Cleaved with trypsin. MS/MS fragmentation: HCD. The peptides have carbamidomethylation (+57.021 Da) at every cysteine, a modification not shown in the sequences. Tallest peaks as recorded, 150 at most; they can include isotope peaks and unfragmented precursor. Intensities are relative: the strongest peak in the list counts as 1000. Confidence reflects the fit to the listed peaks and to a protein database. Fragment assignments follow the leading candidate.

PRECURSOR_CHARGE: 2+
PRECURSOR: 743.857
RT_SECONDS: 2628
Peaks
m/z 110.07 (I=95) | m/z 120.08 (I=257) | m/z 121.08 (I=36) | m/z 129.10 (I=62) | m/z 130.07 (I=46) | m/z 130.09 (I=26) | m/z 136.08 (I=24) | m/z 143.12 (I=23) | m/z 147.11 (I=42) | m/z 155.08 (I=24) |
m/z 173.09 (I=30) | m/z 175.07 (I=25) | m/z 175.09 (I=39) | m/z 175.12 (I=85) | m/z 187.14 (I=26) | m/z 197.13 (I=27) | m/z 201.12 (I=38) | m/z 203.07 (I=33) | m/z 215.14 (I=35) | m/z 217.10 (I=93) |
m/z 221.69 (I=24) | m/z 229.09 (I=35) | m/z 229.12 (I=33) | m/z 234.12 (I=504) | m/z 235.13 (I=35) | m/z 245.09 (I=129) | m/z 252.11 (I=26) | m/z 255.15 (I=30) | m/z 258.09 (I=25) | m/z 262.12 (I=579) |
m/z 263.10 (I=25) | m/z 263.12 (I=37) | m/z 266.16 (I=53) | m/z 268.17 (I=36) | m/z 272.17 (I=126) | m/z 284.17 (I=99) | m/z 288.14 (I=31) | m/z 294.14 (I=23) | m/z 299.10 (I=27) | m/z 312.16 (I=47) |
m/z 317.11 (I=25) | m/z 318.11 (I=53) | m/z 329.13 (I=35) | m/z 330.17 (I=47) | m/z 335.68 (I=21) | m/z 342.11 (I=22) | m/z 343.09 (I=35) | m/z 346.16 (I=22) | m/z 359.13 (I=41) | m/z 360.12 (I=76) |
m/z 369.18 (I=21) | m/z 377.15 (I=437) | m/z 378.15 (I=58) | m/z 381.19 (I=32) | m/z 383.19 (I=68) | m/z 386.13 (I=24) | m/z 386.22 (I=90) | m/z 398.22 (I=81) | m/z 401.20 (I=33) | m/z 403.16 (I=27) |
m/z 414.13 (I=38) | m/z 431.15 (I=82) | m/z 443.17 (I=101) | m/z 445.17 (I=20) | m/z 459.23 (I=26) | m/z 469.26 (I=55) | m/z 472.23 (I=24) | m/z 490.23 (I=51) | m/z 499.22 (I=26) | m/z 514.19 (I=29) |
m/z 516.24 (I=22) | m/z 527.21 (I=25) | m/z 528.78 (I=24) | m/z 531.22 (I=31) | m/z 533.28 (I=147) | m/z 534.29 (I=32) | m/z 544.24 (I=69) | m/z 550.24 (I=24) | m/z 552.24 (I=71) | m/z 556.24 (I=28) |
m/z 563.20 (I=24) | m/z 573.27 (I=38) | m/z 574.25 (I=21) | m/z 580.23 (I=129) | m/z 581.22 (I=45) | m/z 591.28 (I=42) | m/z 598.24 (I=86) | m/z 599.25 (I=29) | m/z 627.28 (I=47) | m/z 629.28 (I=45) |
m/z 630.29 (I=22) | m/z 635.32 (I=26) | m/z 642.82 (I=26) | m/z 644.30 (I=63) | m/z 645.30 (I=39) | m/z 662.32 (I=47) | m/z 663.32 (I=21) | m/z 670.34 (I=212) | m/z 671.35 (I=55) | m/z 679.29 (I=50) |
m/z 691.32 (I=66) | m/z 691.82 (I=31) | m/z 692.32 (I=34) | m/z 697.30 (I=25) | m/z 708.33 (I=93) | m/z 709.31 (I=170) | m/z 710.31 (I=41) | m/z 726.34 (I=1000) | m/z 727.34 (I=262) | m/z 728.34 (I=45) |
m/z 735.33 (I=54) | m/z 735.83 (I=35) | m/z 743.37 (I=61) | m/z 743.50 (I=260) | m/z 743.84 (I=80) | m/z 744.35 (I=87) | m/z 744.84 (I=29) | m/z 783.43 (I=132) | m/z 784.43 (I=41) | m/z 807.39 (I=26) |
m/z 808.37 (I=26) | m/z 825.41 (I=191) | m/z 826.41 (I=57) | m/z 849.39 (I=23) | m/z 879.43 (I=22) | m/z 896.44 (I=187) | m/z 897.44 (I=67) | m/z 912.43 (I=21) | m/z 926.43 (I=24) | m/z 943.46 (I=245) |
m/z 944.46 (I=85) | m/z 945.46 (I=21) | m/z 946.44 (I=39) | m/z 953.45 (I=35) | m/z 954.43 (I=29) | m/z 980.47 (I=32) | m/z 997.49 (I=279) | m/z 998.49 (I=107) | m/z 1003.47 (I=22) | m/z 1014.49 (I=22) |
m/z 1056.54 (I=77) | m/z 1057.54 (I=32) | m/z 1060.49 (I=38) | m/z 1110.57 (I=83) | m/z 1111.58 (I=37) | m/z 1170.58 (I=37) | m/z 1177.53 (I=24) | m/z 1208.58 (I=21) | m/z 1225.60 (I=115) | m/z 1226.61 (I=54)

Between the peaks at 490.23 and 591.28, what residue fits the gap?
Observed 101.05, residue mass 101.05, matched to threonine (T).

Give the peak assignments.
147.11 -> y1 +K, 284.17 -> y2 +H, 398.22 -> y3 +N, 629.28 -> y5 +CA, 726.34 -> y6 +P, 825.41 -> y7 +V, 896.44 -> y8 +A, 997.49 -> y9 +T, 1110.57 -> y10 +L, 1225.60 -> y11 +D, 262.12 -> b2 +NF, 377.15 -> b3 +D, 490.23 -> b4 +L, 591.28 -> b5 +T, 662.32 -> b6 +A, 129.10 -> y1-18, 130.09 -> y1-17, 266.16 -> y2-18, 381.19 -> y3-17, 709.31 -> y6-17, 808.37 -> y7-17, 980.47 -> y9-17, 1208.58 -> y11-17, 245.09 -> b2-17, 359.13 -> b3-18, 360.12 -> b3-17, 573.27 -> b5-18, 574.25 -> b5-17, 644.30 -> b6-18, 234.12 -> a2, 155.08 -> int(TA-18), 173.09 -> int(TA), 187.14 -> int(LT-28), 197.13 -> int(VP), 201.12 -> int(DL-28), 215.14 -> int(LT), 229.12 -> int(DL), 252.11 -> int(NH), 258.09 -> int(PC), 268.17 -> int(AVP), 312.16 -> int(DLT-18), 329.13 -> int(PCA), 330.17 -> int(DLT), 401.20 -> int(DLTA), 443.17 -> int(PCAN), 580.23 -> int(PCANH), 110.07 -> immonium H, 120.08 -> immonium F, 121.08 -> immonium F M+1, 235.13 -> a2 M+1, 263.12 -> b2 M+1, 378.15 -> b3 M+1, 630.29 -> y5 M+1, 645.30 -> b6-18 M+1, 663.32 -> b6 M+1, 710.31 -> y6-17 M+1, 727.34 -> y6 M+1, 728.34 -> y6 M+2, 826.41 -> y7 M+1, 897.44 -> y8 M+1, 998.49 -> y9 M+1, 1111.58 -> y10 M+1, 1226.61 -> y11 M+1

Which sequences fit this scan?
NFDLTAVPCANHK - confident